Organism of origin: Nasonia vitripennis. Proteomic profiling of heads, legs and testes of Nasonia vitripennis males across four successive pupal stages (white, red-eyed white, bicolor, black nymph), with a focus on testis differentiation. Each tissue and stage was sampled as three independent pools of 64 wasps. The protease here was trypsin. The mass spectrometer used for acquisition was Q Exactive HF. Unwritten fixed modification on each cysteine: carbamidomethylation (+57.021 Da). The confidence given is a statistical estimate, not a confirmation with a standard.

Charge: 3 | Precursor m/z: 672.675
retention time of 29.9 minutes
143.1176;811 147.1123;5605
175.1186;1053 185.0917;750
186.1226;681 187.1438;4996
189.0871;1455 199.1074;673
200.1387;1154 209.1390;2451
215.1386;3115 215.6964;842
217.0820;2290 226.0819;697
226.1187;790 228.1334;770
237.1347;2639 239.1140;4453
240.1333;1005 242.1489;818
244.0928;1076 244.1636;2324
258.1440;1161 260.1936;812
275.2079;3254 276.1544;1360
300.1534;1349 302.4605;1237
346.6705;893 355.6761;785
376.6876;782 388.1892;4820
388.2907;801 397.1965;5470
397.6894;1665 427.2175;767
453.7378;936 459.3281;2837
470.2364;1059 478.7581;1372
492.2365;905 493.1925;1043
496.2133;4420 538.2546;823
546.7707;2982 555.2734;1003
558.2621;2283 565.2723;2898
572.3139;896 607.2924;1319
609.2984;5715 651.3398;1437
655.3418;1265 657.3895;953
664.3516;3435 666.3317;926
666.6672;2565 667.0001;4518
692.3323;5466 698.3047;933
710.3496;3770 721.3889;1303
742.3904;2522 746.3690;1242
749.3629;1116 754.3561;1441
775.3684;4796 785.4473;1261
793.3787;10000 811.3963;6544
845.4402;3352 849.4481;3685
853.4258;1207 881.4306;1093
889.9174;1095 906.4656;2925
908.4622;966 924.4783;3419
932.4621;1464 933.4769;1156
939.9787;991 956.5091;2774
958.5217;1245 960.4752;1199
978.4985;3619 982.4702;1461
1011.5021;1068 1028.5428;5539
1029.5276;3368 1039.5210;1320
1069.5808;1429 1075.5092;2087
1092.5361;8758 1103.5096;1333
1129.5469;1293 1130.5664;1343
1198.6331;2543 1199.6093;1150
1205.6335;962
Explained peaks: [(147.1123, "y1"), (187.1438, "internal-LT-CO"), (200.1387, "internal-IN-CO"), (215.1386, "internal-LT"), (226.0819, "internal-NE-H2O"), (228.1334, "internal-IN"), (239.1140, "b2"), (244.0928, "internal-NE"), (275.2079, "y2"), (300.1534, "internal-DAL"), (346.6705, "b6-H2O 2+"), (355.6761, "b6 2+"), (388.2907, "y3"), (397.1965, "b7-H2O 2+"), (397.6894, "b7-NH3 2+"), (453.7378, "b8-H2O 2+"), (459.3281, "y4"), (496.2133, "b4"), (538.2546, "y9-NH3 2+"), (546.7707, "y9 2+"), (609.2984, "b5"), (651.3398, "precursor-CH4SO 3+"), (657.3895, "y6-CH4SO"), (666.6672, "precursor-H2O 3+"), (667.0001, "precursor-NH3 3+"), (692.3323, "b6-H2O"), (710.3496, "b6"), (721.3889, "y6"), (785.4473, "y7-CH4SO"), (793.3787, "b7-H2O"), (811.3963, "b7"), (849.4481, "y7"), (906.4656, "b8-H2O"), (924.4783, "b8"), (939.9787, "y16 2+"), (960.4752, "y8-H2O"), (978.4985, "y8"), (1028.5428, "y9-CH4SO"), (1075.5092, "y9-NH3"), (1092.5361, "y9"), (1205.6335, "y10")]
Likeliest peptide: HTQELTTINEQM[Oxidation]DALKK [almost certain, 99%]
Molecular formula: C84H142N24O31S
Order not fixed by the main ion series: Q3-E4, M12-D13